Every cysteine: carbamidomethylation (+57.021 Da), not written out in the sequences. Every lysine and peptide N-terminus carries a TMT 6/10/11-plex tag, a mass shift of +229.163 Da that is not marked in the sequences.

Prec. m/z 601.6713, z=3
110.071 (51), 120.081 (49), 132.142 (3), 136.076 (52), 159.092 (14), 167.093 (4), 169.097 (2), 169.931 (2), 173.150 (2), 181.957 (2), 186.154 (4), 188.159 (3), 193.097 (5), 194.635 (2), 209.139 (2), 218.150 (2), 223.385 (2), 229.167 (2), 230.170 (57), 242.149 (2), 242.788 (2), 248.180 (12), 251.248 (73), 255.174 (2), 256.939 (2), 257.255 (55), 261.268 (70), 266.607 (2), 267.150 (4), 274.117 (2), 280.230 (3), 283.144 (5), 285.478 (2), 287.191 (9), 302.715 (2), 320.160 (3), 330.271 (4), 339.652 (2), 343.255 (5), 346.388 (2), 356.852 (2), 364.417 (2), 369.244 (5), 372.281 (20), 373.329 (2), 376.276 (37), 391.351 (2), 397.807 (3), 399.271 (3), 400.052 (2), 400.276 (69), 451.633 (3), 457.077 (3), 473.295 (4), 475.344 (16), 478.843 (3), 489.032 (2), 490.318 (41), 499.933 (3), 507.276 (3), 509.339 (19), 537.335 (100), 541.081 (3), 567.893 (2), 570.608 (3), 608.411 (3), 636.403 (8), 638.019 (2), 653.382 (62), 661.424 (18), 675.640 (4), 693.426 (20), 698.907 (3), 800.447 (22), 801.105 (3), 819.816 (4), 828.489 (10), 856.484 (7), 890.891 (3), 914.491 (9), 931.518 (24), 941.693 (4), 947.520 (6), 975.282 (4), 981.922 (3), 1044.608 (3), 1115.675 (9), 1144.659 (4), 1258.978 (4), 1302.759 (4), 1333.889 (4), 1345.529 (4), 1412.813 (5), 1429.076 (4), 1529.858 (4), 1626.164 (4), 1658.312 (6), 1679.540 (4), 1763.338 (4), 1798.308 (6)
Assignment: GLHVGYFFYNK
Match confidence: very strong
Next best: -
Mods: only the fixed ones | Calculated mass: 1801.9921 Da | Error: -0.0 ppm | Protein's organism: Mytilus galloprovincialis | Order taken from the database: none
Identified fragments:
- 110.071: Imm-H
- 120.081: Imm-F
- 136.076: Imm-Y
- 230.170: whole tag
- 287.191: b1
- 320.160: internal VGY
- 372.281: a2
- 376.276: y1
- 400.276: b2
- 473.295: y2-NH3
- 490.318: y2
- 509.339: a3
- 537.335: b3
- 608.411: a4
- 636.403: b4
- 653.382: y3
- 693.426: b5
- 800.447: y4
- 828.489: a6
- 856.484: b6
- 947.520: y5

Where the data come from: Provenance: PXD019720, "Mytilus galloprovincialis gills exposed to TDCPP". The sample analysed here came from Mytilus galloprovincialis. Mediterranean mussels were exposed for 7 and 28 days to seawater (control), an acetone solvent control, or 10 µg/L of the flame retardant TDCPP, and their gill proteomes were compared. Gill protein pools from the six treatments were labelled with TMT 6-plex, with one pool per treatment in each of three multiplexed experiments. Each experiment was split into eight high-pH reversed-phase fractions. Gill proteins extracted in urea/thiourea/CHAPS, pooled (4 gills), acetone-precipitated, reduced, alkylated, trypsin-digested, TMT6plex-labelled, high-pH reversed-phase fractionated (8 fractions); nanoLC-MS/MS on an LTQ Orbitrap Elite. Protein cleavage by trypsin. MS used: LTQ Orbitrap Elite.